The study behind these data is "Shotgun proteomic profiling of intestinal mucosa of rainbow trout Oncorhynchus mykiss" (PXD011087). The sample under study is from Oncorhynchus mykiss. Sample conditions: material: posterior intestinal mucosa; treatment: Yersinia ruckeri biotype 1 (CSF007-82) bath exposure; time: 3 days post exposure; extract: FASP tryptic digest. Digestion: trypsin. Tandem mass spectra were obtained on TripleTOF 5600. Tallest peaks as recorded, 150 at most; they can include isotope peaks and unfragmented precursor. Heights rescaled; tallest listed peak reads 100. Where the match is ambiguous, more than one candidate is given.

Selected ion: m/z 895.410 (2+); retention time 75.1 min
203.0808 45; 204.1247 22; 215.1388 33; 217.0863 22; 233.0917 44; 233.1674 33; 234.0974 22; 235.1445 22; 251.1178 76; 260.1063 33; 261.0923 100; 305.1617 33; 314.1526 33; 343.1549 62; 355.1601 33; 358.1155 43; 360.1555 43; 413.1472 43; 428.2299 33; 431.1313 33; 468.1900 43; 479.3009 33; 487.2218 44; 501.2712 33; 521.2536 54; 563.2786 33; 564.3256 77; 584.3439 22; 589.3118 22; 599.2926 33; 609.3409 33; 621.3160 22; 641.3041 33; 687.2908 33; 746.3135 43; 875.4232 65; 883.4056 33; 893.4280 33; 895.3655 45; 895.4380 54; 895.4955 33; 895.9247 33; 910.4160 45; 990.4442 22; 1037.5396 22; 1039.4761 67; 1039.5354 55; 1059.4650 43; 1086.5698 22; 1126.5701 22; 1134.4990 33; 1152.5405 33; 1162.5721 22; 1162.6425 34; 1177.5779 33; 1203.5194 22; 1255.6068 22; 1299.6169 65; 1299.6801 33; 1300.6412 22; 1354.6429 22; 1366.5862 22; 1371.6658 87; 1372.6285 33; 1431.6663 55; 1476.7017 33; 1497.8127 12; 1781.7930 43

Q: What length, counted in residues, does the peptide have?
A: Its length is 15 residues.

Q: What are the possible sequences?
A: EMVMFLEGEDMLAFK
Certainty: 0.98

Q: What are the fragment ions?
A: 233.0917 a2, 261.0923 b2, 360.1555 b3, 609.3409 y5, 641.3041 y11-H2O²⁺, 910.4160 y8, 1039.4761 y9, 1152.5405 y10, 1299.6169 y11

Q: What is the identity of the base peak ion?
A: m/z 261.0923: b2, the first 2 residues (EM), charge 1+.